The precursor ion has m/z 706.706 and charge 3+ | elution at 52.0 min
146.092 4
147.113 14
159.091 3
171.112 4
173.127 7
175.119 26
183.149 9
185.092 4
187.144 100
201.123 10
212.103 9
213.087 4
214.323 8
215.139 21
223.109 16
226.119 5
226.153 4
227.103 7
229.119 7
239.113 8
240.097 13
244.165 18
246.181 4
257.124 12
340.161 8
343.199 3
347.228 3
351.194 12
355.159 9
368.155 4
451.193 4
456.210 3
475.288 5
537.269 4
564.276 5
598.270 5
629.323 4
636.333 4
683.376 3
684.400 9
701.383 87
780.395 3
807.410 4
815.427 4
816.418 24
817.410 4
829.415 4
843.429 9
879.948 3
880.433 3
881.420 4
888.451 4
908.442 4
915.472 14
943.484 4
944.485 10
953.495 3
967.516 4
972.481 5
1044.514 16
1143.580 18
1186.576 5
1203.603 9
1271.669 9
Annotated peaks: 147.11 = y1 +K; 246.18 = y2 +V; 347.23 = y3 +T; 475.29 = y4 +Q; 701.38 = y6 +PE; 351.19 = y6(2+); 816.42 = y7 +D; 915.47 = y8 +V; 1044.51 = y9 +E; 1143.58 = y10 +V; 1271.67 = y11 +K; 636.33 = y11(2+); 888.45 = y15(2+); 215.14 = b2 +TL; 343.20 = b3 +Q; 683.38 = y6-H2O; 815.43 = y14-H2O(2+); 879.95 = y15-NH3(2+); 943.48 = y16-H2O(2+); 829.42 = b7-H2O; 187.14 = a2; 173.13 = int(TV-CO); 185.09 = int(DP-CO); 201.12 = int(TV); 213.09 = int(DP); 227.10 = int(PE); 229.12 = int(VE); 257.12 = int(QQ); 355.16 = int(PEQ); 456.21 = int(PEQT)
Peptide: TLQQQTFKVEVDPEQTVK
Assignment confidence: secure
Modified residues: none; Elemental formula: C93H152N24O32; Monoisotopic mass: 2117.1004 Da; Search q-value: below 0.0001; Precursor neutral mass: 2117.096 Da; Stretches of unproven order: T1-L2, Q4-F7, P13-E14

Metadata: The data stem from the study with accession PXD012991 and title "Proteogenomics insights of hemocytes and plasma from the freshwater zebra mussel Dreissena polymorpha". The biological material was derived from Dreissena polymorpha. Proteins run briefly into SDS-PAGE, excised as a single band, trypsin digested; peptides analysed by LC-MS/MS on a Q Exactive HF. The proteins underwent trypsin digestion.